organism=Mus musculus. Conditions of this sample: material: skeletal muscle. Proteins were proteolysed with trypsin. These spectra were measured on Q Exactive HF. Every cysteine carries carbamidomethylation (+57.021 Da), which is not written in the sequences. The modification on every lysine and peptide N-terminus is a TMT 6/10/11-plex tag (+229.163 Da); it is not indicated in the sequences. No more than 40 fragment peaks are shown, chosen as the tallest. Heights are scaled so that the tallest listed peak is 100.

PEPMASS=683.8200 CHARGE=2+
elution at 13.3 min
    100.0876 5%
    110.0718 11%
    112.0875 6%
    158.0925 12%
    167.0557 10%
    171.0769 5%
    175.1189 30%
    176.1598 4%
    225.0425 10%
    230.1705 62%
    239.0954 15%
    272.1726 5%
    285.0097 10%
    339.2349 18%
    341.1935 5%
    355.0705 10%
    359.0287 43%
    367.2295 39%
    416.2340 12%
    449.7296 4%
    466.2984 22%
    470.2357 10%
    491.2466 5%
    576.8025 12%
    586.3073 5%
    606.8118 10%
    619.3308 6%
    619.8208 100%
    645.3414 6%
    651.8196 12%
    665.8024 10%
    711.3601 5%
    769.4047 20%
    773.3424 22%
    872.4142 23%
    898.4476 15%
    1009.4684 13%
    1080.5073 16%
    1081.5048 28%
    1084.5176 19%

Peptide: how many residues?
Its length is 9 residues.

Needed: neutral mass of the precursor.
1365.625 Da, the result of (m/z minus 1.00728) times 2.

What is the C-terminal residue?
R (arginine).

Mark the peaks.
230.1705: whole tag, 367.2295: b1, 175.1189: y1, 466.2984: b2, 769.4047: b5, 339.2349: a1, 898.4476: b6, 651.8196: p-CH4SO²⁺, 158.0925: y1-NH3, 110.0718: imm. H, 112.0875: imm. R-NH3, 449.7296: b6²⁺

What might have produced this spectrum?
1. HVSSEEM(ox)M(ox)R [confident, 99%]